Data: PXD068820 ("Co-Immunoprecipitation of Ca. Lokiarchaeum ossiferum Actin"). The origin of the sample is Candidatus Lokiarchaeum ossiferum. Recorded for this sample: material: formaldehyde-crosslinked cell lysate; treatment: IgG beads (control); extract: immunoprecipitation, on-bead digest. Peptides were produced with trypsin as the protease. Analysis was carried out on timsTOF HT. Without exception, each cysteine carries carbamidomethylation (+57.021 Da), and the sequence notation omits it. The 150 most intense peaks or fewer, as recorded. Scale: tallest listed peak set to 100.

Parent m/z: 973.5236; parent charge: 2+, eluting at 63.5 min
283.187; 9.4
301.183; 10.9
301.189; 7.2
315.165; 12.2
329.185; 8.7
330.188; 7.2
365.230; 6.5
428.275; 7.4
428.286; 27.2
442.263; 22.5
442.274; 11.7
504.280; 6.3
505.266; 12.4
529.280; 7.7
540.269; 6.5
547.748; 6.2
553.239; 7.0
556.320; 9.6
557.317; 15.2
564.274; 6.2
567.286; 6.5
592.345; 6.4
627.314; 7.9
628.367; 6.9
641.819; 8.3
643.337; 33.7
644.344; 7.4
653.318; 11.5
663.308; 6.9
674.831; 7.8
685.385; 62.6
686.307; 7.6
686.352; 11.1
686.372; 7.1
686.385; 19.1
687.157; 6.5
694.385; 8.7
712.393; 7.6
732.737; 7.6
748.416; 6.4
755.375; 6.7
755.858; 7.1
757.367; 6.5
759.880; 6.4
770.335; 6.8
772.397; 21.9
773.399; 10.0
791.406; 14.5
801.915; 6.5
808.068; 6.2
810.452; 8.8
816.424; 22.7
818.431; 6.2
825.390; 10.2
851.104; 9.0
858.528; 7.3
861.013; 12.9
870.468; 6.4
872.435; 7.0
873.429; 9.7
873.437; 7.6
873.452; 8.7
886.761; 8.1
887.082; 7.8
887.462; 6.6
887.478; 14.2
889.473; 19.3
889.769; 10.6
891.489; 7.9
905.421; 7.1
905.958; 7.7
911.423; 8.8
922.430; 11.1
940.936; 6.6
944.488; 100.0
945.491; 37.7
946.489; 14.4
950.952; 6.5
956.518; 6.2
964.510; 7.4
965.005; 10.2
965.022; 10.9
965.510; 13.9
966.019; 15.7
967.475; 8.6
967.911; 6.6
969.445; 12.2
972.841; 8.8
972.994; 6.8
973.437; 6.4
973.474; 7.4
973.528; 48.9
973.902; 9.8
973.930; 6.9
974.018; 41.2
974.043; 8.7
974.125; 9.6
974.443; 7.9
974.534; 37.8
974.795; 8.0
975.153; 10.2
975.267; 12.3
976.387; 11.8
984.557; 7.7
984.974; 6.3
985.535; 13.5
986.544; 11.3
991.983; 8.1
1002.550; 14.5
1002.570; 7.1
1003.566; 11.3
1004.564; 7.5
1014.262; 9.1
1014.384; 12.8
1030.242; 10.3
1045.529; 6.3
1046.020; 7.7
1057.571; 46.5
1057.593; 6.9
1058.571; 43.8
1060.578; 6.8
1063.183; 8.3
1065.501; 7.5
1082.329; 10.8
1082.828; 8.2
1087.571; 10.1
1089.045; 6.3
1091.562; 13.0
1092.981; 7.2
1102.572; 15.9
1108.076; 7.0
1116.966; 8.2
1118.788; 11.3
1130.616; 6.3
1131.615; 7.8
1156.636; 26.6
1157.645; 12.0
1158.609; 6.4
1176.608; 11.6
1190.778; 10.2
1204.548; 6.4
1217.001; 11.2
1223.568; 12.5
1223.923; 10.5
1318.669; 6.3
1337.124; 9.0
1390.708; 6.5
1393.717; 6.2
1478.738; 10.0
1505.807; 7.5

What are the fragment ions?
y10 (944.488), y7 (685.385), y11 (1057.571), y11 isotope (1058.571), y10 isotope (945.491), b6 (643.337), y4 (428.286), y12 (1156.636), y8 (816.424), b4 (442.263), b7-H2O (772.397), b8 (889.473), prec-NH3 2+ 2nd isotope (966.019), y5 (557.317), y10 2nd isotope (946.489), prec-NH3 2+ isotope (965.510), b9-NH3 (985.535), internal-INS (315.165), y12 isotope (1157.645), b9-NH3 isotope (986.544), prec-NH3 2+ (965.005), b7-H2O isotope (773.399), b3 (329.185), b11 isotope (1131.615), y11 2+ (529.280), b9-H2O (984.557), b8-NH3 isotope (873.437), b6 isotope (644.344), prec-H2O 2+ (964.510), a3 (301.189), b9 (1002.570), b8-NH3 (872.435), y6 (628.367), y9 (887.462), b11 (1130.616), b13 (1318.669)

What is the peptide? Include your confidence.
1) NTLINSFVIGAMGAEPALK | very high

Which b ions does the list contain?
b3, b4, b6, b8, b9, b11 and b13.

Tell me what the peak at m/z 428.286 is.
Ion: y4. m/z: 428.286. Corresponds to the last 4 residues (PALK), charge 1+.

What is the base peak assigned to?
At m/z 944.488 the ion is y10, which denotes the last 10 residues (GAMGAEPALK), charge 1+.